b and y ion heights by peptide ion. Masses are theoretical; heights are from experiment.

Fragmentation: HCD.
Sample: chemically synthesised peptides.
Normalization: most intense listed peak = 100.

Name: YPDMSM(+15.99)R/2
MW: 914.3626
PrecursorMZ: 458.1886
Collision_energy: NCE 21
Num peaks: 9
261.123 11 b2
328.131 1 y5++
376.150 4 b3
376.657 100 y6++
409.186 6 y3
507.191 1 b4
540.227 5 y4
655.254 28 y5
752.307 21 y6

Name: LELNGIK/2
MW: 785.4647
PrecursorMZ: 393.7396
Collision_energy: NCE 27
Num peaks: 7
147.113 20 y1
243.134 33 b2
260.197 4 y2
317.218 11 y3
431.261 15 y4
544.345 100 y5
673.388 80 y6

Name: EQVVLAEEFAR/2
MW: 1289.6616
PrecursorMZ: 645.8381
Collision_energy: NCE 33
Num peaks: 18
175.119 15 y1
246.156 5 y2
258.108 95 b2
357.177 40 b3
361.677 1 y6++
393.224 18 y3
418.219 1 y7++
456.245 7 b4
467.753 1 y8++
522.267 21 y4
569.329 1 b5
640.366 1 b6
651.310 27 y5
722.347 81 y6
835.431 100 y7
934.499 69 y8
1033.568 43 y9
1161.626 1 y10

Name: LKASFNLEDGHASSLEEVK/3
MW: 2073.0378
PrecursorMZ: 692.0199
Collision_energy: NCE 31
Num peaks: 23
147.113 68 y1
242.186 29 b2
246.181 32 y2
313.223 8 b3
500.259 12 y9++
504.266 10 y4
528.770 15 y10++
586.283 11 y11++
650.804 13 y12++
704.383 9 y6
764.368 35 y14++
791.415 28 y7
837.902 22 y15++
850.418 21 b16++
862.452 34 y8
881.418 44 y16++
914.939 13 b17++
916.937 100 y17++
999.511 12 y9
1056.532 15 y10
1075.542 8 b10
1171.559 19 y11
1300.602 14 y12